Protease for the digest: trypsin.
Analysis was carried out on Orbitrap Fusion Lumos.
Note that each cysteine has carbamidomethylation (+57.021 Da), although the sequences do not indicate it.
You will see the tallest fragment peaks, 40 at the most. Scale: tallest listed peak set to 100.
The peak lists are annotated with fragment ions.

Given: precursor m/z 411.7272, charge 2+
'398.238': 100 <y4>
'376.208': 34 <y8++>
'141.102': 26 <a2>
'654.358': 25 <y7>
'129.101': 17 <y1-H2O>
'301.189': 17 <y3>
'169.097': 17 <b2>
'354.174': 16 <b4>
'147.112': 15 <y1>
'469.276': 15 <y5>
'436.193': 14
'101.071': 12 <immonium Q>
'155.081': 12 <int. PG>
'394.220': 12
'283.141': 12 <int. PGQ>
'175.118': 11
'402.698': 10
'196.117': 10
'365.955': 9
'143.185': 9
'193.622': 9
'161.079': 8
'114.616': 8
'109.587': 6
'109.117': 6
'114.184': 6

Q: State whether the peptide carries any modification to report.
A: No reportable modification.

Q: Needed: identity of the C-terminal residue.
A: K, lysine.

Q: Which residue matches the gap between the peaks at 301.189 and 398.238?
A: The gap comes to 97.049. The residue that fits is proline (P), residue mass 97.053.

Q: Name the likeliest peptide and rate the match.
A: APGQAPPGK (0.99)

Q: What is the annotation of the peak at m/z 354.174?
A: m/z 354.174 is identified as b4, representing the first 4 residues (APGQ), charge 1+.

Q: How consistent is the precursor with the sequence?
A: +0.4 ppm, based on a calculated m/z of 411.7271.

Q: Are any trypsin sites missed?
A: Missed sites: 0.